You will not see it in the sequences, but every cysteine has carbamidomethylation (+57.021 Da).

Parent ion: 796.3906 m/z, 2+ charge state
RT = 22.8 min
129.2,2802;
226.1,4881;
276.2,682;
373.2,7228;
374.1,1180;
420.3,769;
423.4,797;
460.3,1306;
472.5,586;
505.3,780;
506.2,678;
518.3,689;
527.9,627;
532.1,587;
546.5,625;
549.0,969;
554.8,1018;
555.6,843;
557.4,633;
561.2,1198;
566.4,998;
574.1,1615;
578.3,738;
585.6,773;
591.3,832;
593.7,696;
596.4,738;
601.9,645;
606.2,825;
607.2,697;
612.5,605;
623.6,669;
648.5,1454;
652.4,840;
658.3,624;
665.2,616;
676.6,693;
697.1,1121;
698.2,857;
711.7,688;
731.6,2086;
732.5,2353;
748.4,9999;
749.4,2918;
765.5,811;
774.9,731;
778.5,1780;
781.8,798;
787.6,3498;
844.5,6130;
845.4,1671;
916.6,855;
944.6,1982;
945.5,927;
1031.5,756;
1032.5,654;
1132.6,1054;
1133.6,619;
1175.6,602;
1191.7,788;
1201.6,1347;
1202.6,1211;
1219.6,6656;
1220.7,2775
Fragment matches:
mz,ion
129.2,a1
276.2,y2
373.2,y3
374.1,y3 13C
460.3,y4
505.3,b5
561.2,y5
648.5,y6
748.4,b8
749.4,b8 13C
787.6,parent-H2O++
844.5,y8
944.6,b10
945.5,b10 13C
1031.5,b11
1132.6,b12
1133.6,b12 13C
1191.7,a13
1201.6,b13-H2O
1219.6,b13
1220.7,b13 13C
Ranked matches:
1) RGYGAAGDPVSTSPKE (prob. 99%)
Modified residues: none | Formula: C67H106N20O25 | Calculated monoisotopic mass: 1590.7638 Da | Precursor error: +1.8 ppm | Bonds covered: 7 of 15 | Protein: Uncharacterized protein (TK0001_3711, A0A2N9ASQ8) | Stretches of unproven order: R1-A5, A6-D8, P9-V10, K15-E16

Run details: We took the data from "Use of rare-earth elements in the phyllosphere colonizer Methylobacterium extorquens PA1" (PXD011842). Source species: Methylorubrum extorquens PA1. Conditions of this sample: strain: PA1; material: bacterial cells. The sample was digested using trypsin. Spectra were recorded on Orbitrap Fusion using HCD fragmentation. The fragment scans are low resolution (about ±0.5 m/z).